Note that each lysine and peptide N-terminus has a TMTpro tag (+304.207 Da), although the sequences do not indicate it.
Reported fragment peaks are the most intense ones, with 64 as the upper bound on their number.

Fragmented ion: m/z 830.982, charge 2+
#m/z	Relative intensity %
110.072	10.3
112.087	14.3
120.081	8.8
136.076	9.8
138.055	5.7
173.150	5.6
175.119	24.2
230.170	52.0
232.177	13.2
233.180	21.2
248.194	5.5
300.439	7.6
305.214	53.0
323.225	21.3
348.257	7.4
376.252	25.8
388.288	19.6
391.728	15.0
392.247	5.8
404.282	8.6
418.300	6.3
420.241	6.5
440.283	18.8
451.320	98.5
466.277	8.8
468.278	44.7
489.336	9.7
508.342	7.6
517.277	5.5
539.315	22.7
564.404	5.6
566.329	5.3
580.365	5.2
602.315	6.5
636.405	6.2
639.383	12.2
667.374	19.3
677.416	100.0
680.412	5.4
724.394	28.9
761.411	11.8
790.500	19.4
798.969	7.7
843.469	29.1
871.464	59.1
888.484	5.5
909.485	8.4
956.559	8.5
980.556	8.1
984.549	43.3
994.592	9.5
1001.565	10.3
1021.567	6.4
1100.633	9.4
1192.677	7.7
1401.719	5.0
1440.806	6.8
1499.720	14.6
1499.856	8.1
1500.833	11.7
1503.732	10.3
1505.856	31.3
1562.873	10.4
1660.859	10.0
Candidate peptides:
- YAQGFLPEK (0.99)
Calculated monoisotopic mass: 1659.9481 Da
Matched intensity: 53%
Backbone bonds with an ion: 8 of 8
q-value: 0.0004
Neutral mass: 1659.949 Da
Order not fixed by the main ion series: none
Fragment assignments: 120.081 = Imm-F, 136.076 = Imm-Y, 305.214 = tag ion, 440.283 = a1, 451.320 = y1, 468.278 = b1, 539.315 = b2, 580.365 = y2, 639.383 = a3, 667.374 = b3, 677.416 = y3, 724.394 = b4, 790.500 = y4, 843.469 = a5, 871.464 = b5, 956.559 = a6, 984.549 = b6, 994.592 = y6

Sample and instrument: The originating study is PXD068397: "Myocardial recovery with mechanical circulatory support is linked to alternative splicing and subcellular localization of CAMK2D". The sample under study is from Homo sapiens. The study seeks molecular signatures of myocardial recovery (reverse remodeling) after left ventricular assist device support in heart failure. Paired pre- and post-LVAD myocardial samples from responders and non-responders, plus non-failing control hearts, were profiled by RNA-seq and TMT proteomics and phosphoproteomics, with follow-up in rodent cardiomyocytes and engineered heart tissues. Proteins were subjected to digestion with trypsin. The mass spectrometer used for acquisition was Q Exactive HF-X. Fragment m/z values are singly charged equivalents where a charge could be assigned, and as recorded otherwise.